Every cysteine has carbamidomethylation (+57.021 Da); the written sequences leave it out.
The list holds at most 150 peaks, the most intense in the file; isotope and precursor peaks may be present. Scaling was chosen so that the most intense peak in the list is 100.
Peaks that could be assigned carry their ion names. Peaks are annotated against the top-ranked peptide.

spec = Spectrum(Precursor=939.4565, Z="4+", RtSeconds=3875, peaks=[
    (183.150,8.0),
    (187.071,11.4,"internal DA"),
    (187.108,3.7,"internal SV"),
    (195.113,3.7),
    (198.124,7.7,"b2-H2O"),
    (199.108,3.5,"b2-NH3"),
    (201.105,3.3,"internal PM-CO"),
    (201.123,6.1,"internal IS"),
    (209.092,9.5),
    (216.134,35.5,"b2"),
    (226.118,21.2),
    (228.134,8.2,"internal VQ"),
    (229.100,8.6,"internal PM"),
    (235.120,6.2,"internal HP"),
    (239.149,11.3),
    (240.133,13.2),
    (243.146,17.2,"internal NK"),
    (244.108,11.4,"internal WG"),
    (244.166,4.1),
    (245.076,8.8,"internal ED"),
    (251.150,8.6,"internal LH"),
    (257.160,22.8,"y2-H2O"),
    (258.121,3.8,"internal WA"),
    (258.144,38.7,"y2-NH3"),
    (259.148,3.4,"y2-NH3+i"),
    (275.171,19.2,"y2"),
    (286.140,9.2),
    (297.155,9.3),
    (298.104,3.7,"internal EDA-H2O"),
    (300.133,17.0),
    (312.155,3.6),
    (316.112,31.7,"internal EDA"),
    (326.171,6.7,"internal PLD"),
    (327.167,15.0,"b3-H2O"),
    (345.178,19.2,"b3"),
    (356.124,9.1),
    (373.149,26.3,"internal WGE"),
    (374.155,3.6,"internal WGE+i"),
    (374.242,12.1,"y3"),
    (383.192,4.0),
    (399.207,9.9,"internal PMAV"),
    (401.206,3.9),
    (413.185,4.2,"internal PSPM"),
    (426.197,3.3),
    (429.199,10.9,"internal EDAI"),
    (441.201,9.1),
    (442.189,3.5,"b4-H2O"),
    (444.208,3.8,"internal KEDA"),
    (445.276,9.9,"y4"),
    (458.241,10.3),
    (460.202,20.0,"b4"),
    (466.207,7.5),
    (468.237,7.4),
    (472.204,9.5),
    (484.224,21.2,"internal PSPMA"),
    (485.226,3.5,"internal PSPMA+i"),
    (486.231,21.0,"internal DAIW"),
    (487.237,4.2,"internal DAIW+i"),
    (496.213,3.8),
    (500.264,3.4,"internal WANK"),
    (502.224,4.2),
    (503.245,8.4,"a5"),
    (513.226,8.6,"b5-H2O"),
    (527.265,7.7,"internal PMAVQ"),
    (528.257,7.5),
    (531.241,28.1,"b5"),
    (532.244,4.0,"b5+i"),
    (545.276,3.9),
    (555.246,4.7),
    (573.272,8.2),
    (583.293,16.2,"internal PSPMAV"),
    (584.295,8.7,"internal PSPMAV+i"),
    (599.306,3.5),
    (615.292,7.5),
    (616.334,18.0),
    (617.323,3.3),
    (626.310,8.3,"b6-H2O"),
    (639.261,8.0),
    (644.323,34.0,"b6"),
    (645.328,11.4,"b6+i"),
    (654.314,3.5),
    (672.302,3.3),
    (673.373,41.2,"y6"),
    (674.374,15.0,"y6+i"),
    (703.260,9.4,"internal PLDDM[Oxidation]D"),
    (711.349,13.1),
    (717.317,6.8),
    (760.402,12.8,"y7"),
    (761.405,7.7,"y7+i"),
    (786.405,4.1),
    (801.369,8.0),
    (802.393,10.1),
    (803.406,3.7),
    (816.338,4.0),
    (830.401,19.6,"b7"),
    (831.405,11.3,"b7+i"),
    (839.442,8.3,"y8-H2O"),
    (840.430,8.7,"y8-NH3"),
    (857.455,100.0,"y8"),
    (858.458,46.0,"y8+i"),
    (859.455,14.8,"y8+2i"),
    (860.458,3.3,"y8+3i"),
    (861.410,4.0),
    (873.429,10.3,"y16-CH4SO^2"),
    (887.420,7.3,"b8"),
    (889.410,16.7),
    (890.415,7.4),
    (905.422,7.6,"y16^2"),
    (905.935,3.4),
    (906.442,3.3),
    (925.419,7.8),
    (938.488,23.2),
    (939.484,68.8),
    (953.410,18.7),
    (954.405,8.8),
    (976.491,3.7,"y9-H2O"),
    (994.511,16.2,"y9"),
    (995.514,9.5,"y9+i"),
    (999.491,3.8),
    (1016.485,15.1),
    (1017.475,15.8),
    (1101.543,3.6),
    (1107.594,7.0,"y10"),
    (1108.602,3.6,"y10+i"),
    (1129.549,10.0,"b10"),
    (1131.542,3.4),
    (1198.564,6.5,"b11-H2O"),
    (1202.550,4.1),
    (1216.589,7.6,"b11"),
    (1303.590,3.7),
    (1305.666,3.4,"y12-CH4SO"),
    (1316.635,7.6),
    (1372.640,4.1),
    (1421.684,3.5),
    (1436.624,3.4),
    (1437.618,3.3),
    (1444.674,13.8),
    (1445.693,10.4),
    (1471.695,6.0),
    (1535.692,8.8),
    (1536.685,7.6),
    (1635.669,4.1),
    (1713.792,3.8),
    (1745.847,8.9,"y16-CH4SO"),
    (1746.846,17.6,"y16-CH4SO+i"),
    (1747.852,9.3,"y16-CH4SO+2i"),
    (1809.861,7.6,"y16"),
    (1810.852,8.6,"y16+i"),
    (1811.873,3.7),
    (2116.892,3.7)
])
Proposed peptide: SKEDAIWGEISVEWANKPLDDM[Oxidation]DLHPSPMAVQK with an M+2 precursor
Est. probability: 95%
Next best: SKEDAIWGEISVEWAN[Deamidated]KPLDDM[Oxidation]DLHPSPMAVQK with an M+1 precursor, probability 5%
Mods: oxidation on M22; Theoretical neutral mass: 3751.7862 Da; Cleavages seen: 18 of 32; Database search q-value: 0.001; Measured neutral mass: 3753.797 Da (M+2 peak)

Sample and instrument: Organism of origin: Leishmania mexicana MHOM/GT/2001/U1103. Digest: trypsin. Instrument = Q Exactive; fragmentation = HCD.